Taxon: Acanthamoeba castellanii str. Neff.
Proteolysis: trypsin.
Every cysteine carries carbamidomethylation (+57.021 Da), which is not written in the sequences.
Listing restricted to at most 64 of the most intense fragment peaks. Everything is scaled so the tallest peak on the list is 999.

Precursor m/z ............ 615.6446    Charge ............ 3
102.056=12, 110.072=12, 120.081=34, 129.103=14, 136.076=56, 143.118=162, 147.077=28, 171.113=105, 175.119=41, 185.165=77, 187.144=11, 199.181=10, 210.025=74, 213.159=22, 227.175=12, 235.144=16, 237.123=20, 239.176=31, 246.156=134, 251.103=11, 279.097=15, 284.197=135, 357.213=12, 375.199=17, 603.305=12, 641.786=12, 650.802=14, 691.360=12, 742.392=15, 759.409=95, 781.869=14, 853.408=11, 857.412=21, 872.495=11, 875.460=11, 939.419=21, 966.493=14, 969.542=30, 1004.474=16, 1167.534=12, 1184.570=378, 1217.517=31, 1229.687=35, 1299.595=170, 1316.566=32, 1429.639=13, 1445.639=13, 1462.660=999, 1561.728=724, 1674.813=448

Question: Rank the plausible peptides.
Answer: {"GLLVYDYFDRVEEAR": "99%"}

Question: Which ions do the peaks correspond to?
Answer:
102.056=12 immonium E, 110.072=12 n/a, 120.081=34 immonium F, 129.103=14 n/a, 136.076=56 immonium Y, 143.118=162 a2, 147.077=28 n/a, 171.113=105 b2, 175.119=41 y1, 185.165=77 internal-LV-28, 187.144=11 n/a, 199.181=10 internal-LL-28, 210.025=74 n/a, 213.159=22 internal-LV, 227.175=12 internal-LL, 235.144=16 n/a, 237.123=20 n/a, 239.176=31 n/a, 246.156=134 y2, 251.103=11 internal-YD-28, 279.097=15 internal-YD, 284.197=135 b3, 357.213=12 n/a, 375.199=17 y3, 603.305=12 y5, 641.786=12 y10-17(2+), 650.802=14 n/a, 691.360=12 n/a, 742.392=15 y6-17, 759.409=95 y6, 781.869=14 n/a, 853.408=11 n/a, 857.412=21 y7-17, 872.495=11 n/a, 875.460=11 n/a, 939.419=21 n/a, 966.493=14 n/a, 969.542=30 n/a, 1004.474=16 y8-17, 1167.534=12 y9-17, 1184.570=378 y9, 1217.517=31 n/a, 1229.687=35 n/a, 1299.595=170 y10, 1316.566=32 n/a, 1429.639=13 n/a, 1445.639=13 y11-17, 1462.660=999 y11, 1561.728=724 y12, 1674.813=448 y13

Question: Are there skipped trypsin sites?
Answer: 1 missed: after R10.

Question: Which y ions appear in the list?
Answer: y1, y2, y3, y5, y6, y9, y10, y11, y12 and y13.

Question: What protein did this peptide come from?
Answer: Oxidoreductase, zincbinding dehydrogenase superfamily protein (ACA1_315630, L8GYF9), residues 278 to 292.

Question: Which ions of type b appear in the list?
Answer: b2 and b3.